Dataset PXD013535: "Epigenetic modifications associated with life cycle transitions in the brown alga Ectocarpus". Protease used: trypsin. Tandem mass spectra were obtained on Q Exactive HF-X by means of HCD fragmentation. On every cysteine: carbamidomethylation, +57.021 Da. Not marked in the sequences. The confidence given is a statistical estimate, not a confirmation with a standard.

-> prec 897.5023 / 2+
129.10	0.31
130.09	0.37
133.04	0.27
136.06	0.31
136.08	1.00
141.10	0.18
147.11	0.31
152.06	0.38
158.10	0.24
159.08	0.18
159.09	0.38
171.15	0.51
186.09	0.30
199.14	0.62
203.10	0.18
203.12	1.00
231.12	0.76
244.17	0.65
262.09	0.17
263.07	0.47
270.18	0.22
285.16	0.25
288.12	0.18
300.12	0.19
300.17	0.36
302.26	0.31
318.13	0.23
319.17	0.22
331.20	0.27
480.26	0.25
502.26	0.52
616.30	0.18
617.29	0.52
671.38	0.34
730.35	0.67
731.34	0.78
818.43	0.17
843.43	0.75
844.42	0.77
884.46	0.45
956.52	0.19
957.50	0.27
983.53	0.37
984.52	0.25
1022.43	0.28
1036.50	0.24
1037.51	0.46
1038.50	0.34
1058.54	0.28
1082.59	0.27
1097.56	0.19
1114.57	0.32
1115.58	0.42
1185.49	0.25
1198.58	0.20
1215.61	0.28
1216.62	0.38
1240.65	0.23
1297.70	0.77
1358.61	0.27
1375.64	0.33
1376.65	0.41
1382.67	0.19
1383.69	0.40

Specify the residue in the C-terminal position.
K (lysine).

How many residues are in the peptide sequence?
The peptide has 17 residues.

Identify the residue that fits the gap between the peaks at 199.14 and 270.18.
The spacing comes out at 71.04. That corresponds to alanine (A), residue mass 71.04.

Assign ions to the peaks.
y1 +K 147.11
y3 +FW 480.26
y7 884.46
y8 +V 983.53
y9 +V 1082.59
y12 +GSA 1297.70
b2 +VV 199.14
b3 +A 270.18
y1-H2O 129.10
y1-NH3 130.09
a2 171.15
internal VAN 285.16
W immonium 159.09

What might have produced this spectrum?
VVANLGSAVVFGSIFWK (0.99)
Another precursor seems to contribute: MVFTSSADGGSYICTGTLLNNGNSPK/3 at m/z 897.75, with b2 231.12, y2 244.17, y3 331.20, y5 502.26, y6 616.30, y7 730.35, y8 843.43, y9 956.52